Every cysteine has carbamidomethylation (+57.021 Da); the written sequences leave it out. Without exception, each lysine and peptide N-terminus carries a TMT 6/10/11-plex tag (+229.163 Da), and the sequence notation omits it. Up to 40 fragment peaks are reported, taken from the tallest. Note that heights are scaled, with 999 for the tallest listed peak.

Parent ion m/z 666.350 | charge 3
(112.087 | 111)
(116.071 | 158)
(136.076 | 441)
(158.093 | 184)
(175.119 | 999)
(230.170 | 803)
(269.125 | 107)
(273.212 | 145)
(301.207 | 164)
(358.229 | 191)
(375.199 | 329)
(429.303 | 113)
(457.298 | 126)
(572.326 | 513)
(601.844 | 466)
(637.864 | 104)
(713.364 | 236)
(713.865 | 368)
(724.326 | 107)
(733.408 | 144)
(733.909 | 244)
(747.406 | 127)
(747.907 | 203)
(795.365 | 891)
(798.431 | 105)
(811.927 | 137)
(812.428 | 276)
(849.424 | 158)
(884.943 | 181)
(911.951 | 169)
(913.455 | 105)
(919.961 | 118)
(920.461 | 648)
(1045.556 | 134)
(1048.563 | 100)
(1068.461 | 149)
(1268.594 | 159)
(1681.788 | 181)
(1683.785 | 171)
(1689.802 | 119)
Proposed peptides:
#1 AGVDKGTDAGYEAER	very strong
Matched intensity: 67%
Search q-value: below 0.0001
From protein: Trifunctional enzyme subunit alpha, mitochondrial (Mtpalpha, Q9V397)
Protein positions: 322-336
Stretches of unproven order: G6-D8, G10-Y11, A13-E14
Peak identities: 112.087: immonium R-NH3, 136.076: immonium Y, 158.093: y1-NH3, 175.119: y1, 230.170: tag ion, 273.212: a1, 301.207: b1, 358.229: b2, 375.199: y3, 429.303: a3, 457.298: b3, 572.326: b4, 601.844: b8^2, 713.364: y11^2, 713.865: y11^2 iso1, 724.326: y6, 747.406: b11^2, 747.907: b11^2 iso1, 795.365: y7, 811.927: b12^2, 1068.461: y10

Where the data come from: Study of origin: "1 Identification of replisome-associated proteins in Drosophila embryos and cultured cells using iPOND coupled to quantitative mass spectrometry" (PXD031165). Sample: Drosophila melanogaster. Experimental condition: extract: iPOND streptavidin pull-down of EdU-labelled nascent chromatin; multiplexed conditions: EdU pulse and thymidine chase replicates. Enzymatic digestion was performed using trypsin. Fragmented using HCD.